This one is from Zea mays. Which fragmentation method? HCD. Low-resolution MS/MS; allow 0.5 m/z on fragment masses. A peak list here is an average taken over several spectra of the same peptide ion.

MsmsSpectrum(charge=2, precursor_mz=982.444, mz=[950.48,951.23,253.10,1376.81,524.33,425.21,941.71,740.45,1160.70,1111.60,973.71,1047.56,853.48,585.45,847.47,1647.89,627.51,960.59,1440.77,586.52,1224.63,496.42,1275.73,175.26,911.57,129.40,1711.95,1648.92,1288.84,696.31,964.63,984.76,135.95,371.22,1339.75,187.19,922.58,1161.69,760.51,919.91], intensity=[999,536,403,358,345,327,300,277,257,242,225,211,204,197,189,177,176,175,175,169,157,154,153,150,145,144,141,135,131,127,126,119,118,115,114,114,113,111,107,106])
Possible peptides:
1. HDGDVTDLSISQWM[Oxidation]STR - high
2. HDGDVTDLSISQW[Oxidation]MSTR - very low
These differ only in where the modification sits.
Mods: oxidation on M14
Chemical formula: C81H126N24O31S
Share of listed intensity explained: 41%
Bonds covered: 9 of 16
Stretches of unproven order: H1-D2, G3-D4, S9-I10, S11-Q12, W13-T16
Assigned peaks, assuming the first:
* 253.10 = b2
* 524.33 = b5
* 425.21 = b4
* 740.45 = b7
* 1111.60 = y9
* 973.71 = p-H2O 2+
* 853.48 = b8
* 847.47 = y15-H2O 2+
* 1440.77 = y12
* 1224.63 = y10
* 496.42 = a5
* 175.26 = y1
* 911.57 = y7
* 1711.95 = y15
* 696.31 = y5
* 1339.75 = y11
* 922.58 = b9-H2O